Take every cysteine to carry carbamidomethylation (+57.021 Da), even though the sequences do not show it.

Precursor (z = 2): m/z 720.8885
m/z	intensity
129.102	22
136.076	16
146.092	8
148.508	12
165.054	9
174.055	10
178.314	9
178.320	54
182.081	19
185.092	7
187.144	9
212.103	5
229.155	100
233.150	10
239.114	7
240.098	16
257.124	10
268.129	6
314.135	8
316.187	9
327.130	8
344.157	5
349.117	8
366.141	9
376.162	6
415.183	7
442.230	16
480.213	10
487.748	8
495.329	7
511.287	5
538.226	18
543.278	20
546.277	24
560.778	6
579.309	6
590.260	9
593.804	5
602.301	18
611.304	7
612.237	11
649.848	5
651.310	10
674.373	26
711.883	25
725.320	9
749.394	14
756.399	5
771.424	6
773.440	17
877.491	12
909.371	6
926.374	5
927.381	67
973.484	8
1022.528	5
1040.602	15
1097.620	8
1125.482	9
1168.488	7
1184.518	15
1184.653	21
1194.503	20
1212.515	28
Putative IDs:
- QQSGPGLVKPSQ(deam)TL: 95%
Matched intensity: 32%
Backbone bonds with an ion: 7 of 13
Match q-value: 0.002
From protein: Immunoglobulin heavy variable 6-1 (IGHV6-1, A0A0B4J1U7)
Residues: 25-38
Protein's organism: Homo sapiens
Observed mass: 1439.762 Da
Order taken from the database: P5-L7, P10-Q12, T13-L14
Ion assignments: 212.103 -> internal GPG | 233.150 -> y2+ | 239.114 -> b2-H2O+ | 240.098 -> b2-NH3+ | 257.124 -> b2+ | 314.135 -> internal PSQ(deam) | 327.130 -> b3-NH3+ | 344.157 -> b3+ | 415.183 -> internal PSQ(deam)T | 442.230 -> internal KPSQ(deam) | 495.329 -> internal PGLVK | 538.226 -> b6-NH3+ | 546.277 -> y5+ | 651.310 -> b7-NH3+ | 674.373 -> y6+ | 711.883 -> parent-H2O++ | 749.394 -> b8-H2O+ | 773.440 -> y7+ | 877.491 -> b9-H2O+ | 1040.602 -> y10+ | 1097.620 -> y11+ | 1184.653 -> y12+

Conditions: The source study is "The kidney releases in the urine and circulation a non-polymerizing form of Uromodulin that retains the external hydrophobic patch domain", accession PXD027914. Sample species: Homo sapiens. Sample conditions: method: Orbitrap Fusion Lumos, chymotrypsin digest, EThcD. Proteins were cut into peptides with chymotrypsin. Fragmentation | HCD.